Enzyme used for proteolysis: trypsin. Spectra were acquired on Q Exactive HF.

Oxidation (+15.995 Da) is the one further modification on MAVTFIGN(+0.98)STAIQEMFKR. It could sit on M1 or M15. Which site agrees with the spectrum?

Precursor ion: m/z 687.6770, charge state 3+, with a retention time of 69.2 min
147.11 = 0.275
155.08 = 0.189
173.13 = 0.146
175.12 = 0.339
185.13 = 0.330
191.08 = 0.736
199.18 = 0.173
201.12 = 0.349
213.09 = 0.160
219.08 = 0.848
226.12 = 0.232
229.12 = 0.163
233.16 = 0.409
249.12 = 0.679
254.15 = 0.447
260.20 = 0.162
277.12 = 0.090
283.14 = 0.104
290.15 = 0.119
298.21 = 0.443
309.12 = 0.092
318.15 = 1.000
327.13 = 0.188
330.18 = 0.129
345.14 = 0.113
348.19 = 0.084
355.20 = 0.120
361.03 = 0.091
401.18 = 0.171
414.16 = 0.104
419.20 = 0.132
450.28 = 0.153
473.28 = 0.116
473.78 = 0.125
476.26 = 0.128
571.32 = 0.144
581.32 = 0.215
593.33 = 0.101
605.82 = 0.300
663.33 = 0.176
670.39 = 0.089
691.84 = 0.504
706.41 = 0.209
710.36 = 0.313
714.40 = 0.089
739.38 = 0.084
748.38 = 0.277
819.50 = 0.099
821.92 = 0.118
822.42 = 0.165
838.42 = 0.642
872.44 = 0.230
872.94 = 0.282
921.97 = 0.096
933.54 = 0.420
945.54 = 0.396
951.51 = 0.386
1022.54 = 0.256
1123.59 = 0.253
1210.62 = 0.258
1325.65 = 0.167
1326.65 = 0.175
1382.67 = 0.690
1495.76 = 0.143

The site that agrees with b2 at 219.08, b3 at 318.15 and y12 at 1382.67 is M1 and not M15. M(+15.99)AVTFIGN(+0.98)STAIQEMFKR, modified at M1.

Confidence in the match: 0.99
Fragment matches: 175.12 y1 | 450.28 y3 | 581.32 y4 | 710.36 y5 | 838.42 y6 | 951.51 y7 | 476.26 y7^2+ | 1022.54 y8 | 1123.59 y9 | 1210.62 y10 | 605.82 y10^2+ | 1325.65 y11 | 663.33 y11^2+ | 1382.67 y12 | 691.84 y12^2+ | 1495.76 y13 | 748.38 y13^2+ | 821.92 y14^2+ | 872.44 y15^2+ | 921.97 y16^2+ | 219.08 b2 | 318.15 b3 | 419.20 b4 | 739.38 y13-H2O^2+ | 155.08 b2-CH4SO | 254.15 b3-CH4SO | 355.20 b4-CH4SO | 401.18 b4-H2O | 191.08 a2 | 290.15 a3 | 173.13 int. VT-CO | 185.13 int. AI | 201.12 int. VT | 249.12 int. TF | 330.18 int. VTF-H2O | 348.19 int. VTF | 822.42 y14^2+ isotope | 872.94 y15^2+ isotope | 1326.65 y11 isotope